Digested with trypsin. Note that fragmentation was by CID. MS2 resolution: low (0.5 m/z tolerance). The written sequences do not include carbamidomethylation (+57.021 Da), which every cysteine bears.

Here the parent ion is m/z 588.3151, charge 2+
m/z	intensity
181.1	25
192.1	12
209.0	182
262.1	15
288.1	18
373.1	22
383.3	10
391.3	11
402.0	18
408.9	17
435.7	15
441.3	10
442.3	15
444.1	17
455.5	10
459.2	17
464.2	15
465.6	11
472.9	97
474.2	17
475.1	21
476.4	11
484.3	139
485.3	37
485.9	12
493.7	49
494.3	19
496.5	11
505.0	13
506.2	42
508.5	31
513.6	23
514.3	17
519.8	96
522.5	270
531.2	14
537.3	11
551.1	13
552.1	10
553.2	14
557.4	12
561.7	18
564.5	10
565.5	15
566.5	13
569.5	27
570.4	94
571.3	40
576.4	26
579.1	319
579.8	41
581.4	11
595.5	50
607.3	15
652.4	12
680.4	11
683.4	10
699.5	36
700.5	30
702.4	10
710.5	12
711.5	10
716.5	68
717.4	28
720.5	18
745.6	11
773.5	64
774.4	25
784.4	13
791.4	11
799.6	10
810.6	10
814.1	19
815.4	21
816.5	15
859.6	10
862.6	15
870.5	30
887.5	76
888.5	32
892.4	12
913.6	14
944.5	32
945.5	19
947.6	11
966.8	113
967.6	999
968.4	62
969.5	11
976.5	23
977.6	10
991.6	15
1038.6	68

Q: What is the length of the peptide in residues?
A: A total of 10 residues.

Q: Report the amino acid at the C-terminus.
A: R = arginine.

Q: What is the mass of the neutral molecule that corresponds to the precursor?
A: The neutral mass is 1174.616 Da, from (m/z − 1.00728) × 2.

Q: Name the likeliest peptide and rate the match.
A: HAPCDVLVVR(+10) (prob. 99%)

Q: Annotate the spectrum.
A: a2 181.1; b2 209.0; y8^2 484.3; y9^2 519.8; precursor-18^2 579.1; y5 595.5; y7 870.5; y8 967.6; y8 13C 968.4; y9 1038.6

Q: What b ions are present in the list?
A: b2.

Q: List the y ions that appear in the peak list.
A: y5, y7, y8 and y9.

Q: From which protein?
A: Putative universal stress protein SAV1710 (SAV1710, Q99TF3), residues 134 to 143.

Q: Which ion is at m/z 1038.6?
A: The peak at m/z 1038.6 is y9: the last 9 residues (APCDVLVVR), charge 1+.